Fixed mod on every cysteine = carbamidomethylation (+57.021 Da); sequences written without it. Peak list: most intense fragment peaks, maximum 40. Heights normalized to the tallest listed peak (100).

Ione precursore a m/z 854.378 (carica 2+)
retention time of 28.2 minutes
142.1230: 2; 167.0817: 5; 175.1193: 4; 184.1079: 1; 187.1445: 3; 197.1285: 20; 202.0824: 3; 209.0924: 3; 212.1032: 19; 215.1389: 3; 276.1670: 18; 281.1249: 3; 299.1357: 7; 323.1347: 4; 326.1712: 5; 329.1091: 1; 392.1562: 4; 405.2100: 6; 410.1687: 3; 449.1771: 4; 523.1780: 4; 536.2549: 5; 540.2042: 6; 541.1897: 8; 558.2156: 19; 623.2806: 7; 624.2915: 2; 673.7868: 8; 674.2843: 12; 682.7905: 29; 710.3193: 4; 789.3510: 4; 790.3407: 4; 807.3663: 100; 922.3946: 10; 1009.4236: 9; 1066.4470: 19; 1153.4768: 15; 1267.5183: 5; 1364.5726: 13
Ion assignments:
175.1193: y1+
276.1670: y2+
405.2100: y3+
536.2549: y4+
623.2806: y5+
710.3193: y6+
807.3663: y7+
922.3946: y8+
1009.4236: y9+
1066.4470: y10+
1153.4768: y11+
1267.5183: y12+
1364.5726: y13+
682.7905: y13++
215.1389: b2+
789.3510: y7-H2O+
790.3407: y7-NH3+
673.7868: y13-H2O++
674.2843: y13-NH3++
197.1285: b2-H2O+
326.1712: b3-H2O+
624.2915: b6-H2O+
187.1445: a2+
184.1079: internal PN-CO
202.0824: internal NS
212.1032: internal PN
281.1249: internal PNS-H2O
299.1357: internal PNS
558.2156: internal PNSGSD
Best candidate: LTEPNSGSDPSSMETR - near certain, 99%
Modifications: none; Chemical formula: C67H110N20O30S; Matched intensity: 89%; Cleavages seen: 14 of 15; Protein: Glutaryl-CoA dehydrogenase, mitochondrial (GCDH, Q92947); Protein positions: 179-194; Taxon: Homo sapiens; Residues whose order the peaks leave open: L1-T2

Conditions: The sample originates from Homo sapiens. The technique used to fragment the peptides was HCD.